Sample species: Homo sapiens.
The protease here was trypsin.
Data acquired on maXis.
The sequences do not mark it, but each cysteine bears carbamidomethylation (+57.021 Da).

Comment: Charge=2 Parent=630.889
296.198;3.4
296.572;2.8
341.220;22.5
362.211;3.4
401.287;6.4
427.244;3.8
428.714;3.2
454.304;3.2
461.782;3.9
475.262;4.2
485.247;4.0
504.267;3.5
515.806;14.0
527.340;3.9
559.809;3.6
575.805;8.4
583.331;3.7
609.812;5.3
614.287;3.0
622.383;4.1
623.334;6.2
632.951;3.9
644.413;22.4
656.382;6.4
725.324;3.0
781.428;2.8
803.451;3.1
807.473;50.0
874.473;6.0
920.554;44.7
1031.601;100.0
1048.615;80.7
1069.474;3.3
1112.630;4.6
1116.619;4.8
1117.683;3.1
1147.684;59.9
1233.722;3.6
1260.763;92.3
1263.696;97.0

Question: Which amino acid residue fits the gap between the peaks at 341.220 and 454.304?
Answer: The gap is 113.084, which matches leucine or isoleucine (L/I), residue mass 113.084.

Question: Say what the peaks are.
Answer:
401.29 y3 +LLR
644.41 y5 +KD
807.47 y6 +Y
920.55 y7 +I
1048.62 y8 +Q
1147.68 y9 +V
341.22 b3 +IVQ
454.30 b4 +I
1031.60 y8-NH3
515.81 y8-H2O++
1260.76 precursor

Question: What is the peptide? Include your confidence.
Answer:
  IVQIYKDLLR [confident, 99%]

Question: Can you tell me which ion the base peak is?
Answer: The ion y8-NH3 accounts for m/z 1031.601: the last 8 residues (QIYKDLLR), charge 1+ after loss of ammonia.